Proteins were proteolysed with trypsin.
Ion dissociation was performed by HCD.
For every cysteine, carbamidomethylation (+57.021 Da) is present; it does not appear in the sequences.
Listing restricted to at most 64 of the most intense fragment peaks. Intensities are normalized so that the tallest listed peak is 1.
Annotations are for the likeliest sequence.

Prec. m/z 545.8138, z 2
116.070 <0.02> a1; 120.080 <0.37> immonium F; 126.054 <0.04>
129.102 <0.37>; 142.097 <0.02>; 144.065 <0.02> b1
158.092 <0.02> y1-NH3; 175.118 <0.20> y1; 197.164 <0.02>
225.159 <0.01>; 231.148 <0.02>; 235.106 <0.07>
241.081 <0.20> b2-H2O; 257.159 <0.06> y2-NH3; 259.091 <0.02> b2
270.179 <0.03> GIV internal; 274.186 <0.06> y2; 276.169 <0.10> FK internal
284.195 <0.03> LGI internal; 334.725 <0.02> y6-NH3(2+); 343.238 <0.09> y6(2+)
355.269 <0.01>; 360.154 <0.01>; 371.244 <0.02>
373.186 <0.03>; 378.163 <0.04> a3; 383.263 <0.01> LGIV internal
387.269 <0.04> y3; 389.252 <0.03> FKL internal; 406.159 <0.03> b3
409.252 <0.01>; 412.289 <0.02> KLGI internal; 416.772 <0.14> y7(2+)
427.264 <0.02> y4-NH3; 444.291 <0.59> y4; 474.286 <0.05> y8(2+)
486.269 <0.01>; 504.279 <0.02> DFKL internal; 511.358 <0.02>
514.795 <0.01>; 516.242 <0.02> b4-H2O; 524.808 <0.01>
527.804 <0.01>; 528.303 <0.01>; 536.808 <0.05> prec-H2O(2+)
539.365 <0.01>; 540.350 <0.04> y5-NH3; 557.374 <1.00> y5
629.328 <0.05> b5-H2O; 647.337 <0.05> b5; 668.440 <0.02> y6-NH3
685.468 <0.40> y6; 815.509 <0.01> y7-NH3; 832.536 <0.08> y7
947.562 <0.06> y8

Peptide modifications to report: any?
Yes, specifically acetylation on the N-terminus.

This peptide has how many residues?
Residues: 9.

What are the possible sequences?
(ac)-TDFKLGIVR (0.99)

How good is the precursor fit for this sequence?
The error is -4.8 ppm, given a calculated m/z of 545.8164.

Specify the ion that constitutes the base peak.
m/z 557.374: y5, the last 5 residues (LGIVR), charge 1+.

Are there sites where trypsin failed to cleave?
The enzyme failed to cut after K4, giving a count of 1.